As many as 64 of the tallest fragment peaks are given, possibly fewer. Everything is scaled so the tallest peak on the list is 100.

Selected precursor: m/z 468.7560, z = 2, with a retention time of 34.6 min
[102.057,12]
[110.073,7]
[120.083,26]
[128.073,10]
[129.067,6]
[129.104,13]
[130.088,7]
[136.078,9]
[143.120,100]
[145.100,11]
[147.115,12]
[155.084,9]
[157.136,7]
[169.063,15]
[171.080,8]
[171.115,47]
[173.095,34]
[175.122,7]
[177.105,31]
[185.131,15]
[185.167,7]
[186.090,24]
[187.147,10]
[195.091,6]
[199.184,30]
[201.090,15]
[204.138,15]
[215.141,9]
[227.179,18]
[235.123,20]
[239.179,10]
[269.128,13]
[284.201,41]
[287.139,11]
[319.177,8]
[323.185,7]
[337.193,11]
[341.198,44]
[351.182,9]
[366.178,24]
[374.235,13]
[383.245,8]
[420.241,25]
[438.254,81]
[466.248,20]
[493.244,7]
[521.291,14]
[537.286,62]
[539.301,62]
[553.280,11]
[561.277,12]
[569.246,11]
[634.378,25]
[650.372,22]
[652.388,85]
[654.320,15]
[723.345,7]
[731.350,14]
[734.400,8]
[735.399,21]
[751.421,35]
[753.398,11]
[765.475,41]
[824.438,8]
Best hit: GQTIAFSGR
Est. probability: 0.99
Other contenders: none
Modified residues: none; Calculated mass: 935.4825 Da; Bond coverage: 6 of 8; Species: Brochothrix thermosphacta; Order not shown by the fragments: G1-Q2, S7-G8
Labelled peaks: 537.29 is y5; 751.42 is y7; 120.08 is immonium F; 186.09 is b2; 650.37 is y6; 466.25 is y4; 169.06 is b2-NH3; 269.13 is b3-H2O; 287.14 is b3; 734.40 is y7-NH3; 319.18 is y3; 175.12 is y1
Another precursor seems to contribute: GLILTPHGK (2+), giving 147.12 is y1; 171.12 is b2; 204.14 is y2; 284.20 is b3; 341.20 is y3; 438.25 is y4; 539.30 is y5; 652.39 is y6; 765.48 is y7

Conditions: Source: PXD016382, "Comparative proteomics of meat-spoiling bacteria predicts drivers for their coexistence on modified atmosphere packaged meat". Recorded for this sample: material: bacterial cells; medium: meat simulation medium; time: exponential growth phase. Digestion of the proteins employed trypsin. Peptides were fragmented with HCD and the spectra were recorded on Q Exactive HF-X.